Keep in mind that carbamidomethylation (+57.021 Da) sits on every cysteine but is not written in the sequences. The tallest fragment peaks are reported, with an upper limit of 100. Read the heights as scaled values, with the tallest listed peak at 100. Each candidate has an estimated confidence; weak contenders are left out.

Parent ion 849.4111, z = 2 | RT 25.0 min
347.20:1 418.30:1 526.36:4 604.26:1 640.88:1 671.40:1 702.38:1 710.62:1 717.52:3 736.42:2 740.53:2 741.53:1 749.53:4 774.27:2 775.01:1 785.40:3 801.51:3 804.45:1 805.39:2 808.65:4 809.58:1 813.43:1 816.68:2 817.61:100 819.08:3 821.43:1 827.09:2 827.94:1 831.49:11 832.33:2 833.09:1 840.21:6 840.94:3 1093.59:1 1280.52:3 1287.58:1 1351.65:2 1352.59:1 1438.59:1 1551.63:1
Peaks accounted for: y3 at 347.20, y4 at 418.30, y7 at 801.51, y12²⁺ at 749.53, b10 at 1280.52, b12 at 1438.59
Possible peptides:
* AEQM(+15.99)EYERQVASLK, 90%
Modifications: oxidation on M4 | Elemental formula: C71H116N20O26S | Error: -0.8 ppm | Backbone bonds with an ion: 5 of 13 | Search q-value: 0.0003 | Precursor neutral mass: 1696.808 Da | Residues whose order the peaks leave open: A1-E2, Q3-E7, R8-V10, L13-K14

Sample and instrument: Conditions of this sample: run type: standard; material: synthetic tryptic peptide pool. The spectra come from Orbitrap Fusion ETD, and fragmentation was by CID. Expect fragment mass errors of up to 0.5 m/z. The peptides are synthetic standards.